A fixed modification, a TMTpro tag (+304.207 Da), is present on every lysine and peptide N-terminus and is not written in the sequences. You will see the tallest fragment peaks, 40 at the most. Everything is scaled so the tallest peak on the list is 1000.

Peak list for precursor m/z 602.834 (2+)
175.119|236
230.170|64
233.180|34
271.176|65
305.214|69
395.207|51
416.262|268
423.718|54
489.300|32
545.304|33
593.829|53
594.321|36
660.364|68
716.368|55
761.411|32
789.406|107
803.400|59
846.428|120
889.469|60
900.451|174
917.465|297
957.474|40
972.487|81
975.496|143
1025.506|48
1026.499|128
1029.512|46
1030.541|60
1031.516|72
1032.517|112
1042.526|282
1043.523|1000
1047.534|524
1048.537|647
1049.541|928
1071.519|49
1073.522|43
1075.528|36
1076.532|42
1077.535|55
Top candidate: PSGNEGAIR
Assignment confidence: very strong
Close rivals: none
Molecular formula: C44[13C]7H86N14[15N]2O17
Source protein: Suppressor protein STM1 (STM1, P39015)
Neutral mass: 1203.653 Da
Order taken from the database: G3-N4
Assignments: 175.119 = y1, 271.176 = y2-NH3, 305.214 = tag ion, 416.262 = y4, 489.300 = b2, 545.304 = y5, 593.829 = precursor-H2O²⁺, 594.321 = precursor-NH3²⁺, 660.364 = b4, 716.368 = y7, 761.411 = a5, 789.406 = b5, 803.400 = y8, 846.428 = b6, 889.469 = a7, 917.465 = b7, 1030.541 = b8

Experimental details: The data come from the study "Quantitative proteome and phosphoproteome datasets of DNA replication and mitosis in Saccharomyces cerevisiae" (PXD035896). Sample species: Saccharomyces cerevisiae. Experimental condition: strain: W303; material: cells; genotype: wild type; medium: YEPD (yeast extract, peptone, glucose); method: TMT isobaric labelling. Enzyme used for proteolysis: trypsin. Method used for fragmentation: HCD.